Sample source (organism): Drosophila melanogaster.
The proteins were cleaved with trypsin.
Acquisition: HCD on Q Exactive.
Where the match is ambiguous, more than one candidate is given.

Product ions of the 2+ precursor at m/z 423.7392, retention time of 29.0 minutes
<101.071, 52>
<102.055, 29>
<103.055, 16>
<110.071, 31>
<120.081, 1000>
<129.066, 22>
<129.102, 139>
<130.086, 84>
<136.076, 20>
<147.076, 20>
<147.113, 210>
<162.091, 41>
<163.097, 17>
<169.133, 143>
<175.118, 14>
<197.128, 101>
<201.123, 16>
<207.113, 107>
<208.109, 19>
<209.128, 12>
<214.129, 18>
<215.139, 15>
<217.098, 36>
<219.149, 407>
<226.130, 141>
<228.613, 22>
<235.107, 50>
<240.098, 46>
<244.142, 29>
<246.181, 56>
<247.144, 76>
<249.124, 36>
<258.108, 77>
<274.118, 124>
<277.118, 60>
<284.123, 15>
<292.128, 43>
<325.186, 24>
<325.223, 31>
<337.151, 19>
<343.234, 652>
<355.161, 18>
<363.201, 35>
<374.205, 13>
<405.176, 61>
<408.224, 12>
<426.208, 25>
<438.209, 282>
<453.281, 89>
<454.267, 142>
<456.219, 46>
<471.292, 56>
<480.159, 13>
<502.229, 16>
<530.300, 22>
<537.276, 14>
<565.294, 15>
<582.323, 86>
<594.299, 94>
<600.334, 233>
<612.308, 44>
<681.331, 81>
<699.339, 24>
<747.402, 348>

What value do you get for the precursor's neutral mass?
Evaluating 2 × (m/z − 1.00728) gives 845.464 Da.

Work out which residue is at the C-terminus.
Lysine [K].

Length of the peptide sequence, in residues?
Residues: 7.

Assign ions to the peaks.
147.11 is y1 +K, 246.18 is y2 +V, 343.23 is y3 +P, 471.29 is y4 +Q, 600.33 is y5 +E, 747.40 is y6 +F, 374.21 is y6^2+, 247.14 is b2 +VF, 129.10 is y1-H2O, 130.09 is y1-NH3, 325.22 is y3-H2O, 453.28 is y4-H2O, 454.27 is y4-NH3, 582.32 is y5-H2O, 219.15 is a2, 169.13 is internal PV-CO, 197.13 is internal PV, 240.10 is internal EQ-H2O, 249.12 is internal FE-CO, 258.11 is internal EQ, 277.12 is internal FE, 325.19 is internal QPV, 337.15 is internal EQP-H2O, 355.16 is internal EQP, 405.18 is internal FEQ, 502.23 is internal FEQP, 101.07 is immonium Q, 102.06 is immonium E, 120.08 is immonium F

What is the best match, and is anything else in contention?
{"VFEQPVK": 0.99}

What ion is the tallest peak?
You are looking at immonium F at m/z 120.081, which corresponds to the immonium ion of phenylalanine.

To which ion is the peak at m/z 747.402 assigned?
Assignment for m/z 747.402: y6, i.e. the last 6 residues (FEQPVK), charge 1+.

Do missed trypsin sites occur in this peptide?
No missed sites.

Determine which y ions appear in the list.
y1, y2, y3, y4, y5 and y6.